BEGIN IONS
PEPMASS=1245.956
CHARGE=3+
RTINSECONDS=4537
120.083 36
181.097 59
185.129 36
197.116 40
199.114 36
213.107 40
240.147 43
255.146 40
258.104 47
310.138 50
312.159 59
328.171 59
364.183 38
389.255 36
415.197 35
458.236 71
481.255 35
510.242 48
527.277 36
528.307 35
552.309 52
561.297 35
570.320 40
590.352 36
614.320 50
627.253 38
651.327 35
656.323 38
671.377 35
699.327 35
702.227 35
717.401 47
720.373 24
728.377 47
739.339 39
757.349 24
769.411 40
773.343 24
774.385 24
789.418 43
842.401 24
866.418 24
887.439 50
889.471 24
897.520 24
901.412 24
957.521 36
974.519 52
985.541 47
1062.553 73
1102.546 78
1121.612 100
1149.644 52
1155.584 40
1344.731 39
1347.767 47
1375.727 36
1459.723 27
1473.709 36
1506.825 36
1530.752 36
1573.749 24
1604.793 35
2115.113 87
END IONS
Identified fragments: 614.320 -> y6+, 728.377 -> y7+ +N, 974.519 -> y9+ +FV, 1102.546 -> y11+ +GA, 717.401 -> b6+, 1062.553 -> b9+ +PTF, 1375.727 -> b12+ +SPE, 1604.793 -> b14+ +TQ, 255.146 -> y2-NH3+, 1459.723 -> b13-NH3+, 120.083 -> immonium F
Shortlist:
1) LRTAFQPTFSPETQTELSQTELQGAFVNSPSAPR [60%]
2) other [40%]

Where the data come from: The sample was taken from Corynebacterium glutamicum ATCC 13032. Sample conditions: strain: ATCC 13032; genotype: wild type; material: cells; medium: glucose minimal medium; time: late exponential phase; treatment: regular iron; dose: 36 µM iron. Digestion of the proteins employed trypsin. Mass spectrometer: TripleTOF 6600.